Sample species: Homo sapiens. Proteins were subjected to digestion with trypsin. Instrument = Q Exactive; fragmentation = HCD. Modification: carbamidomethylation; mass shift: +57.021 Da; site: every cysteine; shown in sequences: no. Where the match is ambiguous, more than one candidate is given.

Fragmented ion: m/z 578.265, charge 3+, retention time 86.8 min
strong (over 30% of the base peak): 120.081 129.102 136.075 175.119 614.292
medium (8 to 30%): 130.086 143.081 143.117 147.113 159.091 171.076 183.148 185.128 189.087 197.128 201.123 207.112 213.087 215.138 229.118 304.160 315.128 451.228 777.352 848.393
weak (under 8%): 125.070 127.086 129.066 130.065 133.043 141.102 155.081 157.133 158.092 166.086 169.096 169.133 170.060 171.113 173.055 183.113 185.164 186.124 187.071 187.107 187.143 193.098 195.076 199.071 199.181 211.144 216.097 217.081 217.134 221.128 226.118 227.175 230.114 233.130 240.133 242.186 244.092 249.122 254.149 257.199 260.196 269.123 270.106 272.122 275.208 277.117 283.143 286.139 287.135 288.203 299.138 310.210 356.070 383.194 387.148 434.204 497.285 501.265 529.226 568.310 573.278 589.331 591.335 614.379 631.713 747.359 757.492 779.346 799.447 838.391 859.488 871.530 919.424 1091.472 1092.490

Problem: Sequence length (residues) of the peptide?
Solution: Length: 16 residues.

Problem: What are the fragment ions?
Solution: y1 +R 175.119, y2 +E 304.160, y3 +F 451.228, y3^2 226.118, y4 +Y 614.292, y5 +Y 777.352, y6 +A 848.393, y7 +A 919.424, y9 +GD 1091.472, b2 +AA 143.081, b4 +GD 315.128, b6 +VD 529.226, y1-NH3 158.092, y2-NH3 287.135, y3-NH3 434.204, y4-NH3^2 299.138, b2-H2O 125.070, int(AG) 129.066, int(IG-CO) 143.117, int(IG) 171.113, int(GD) 173.055, int(DA) 187.071, int(DI-CO) 201.123, int(DI) 229.118, int(AGD) 244.092, int(FE-CO) 249.122, int(GDV) 272.122, int(FE) 277.117, int(DIG) 286.139, int(GDVD) 387.148, F immonium 120.081, Y immonium 136.075

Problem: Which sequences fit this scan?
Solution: {"AAGDVDIGDAAYYFER": "secure, 99%"}

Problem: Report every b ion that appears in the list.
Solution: b2, b4 and b6.

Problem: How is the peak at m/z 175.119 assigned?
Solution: The ion y1 gives the peak at m/z 175.119; it corresponds to the last residue (R), charge 1+.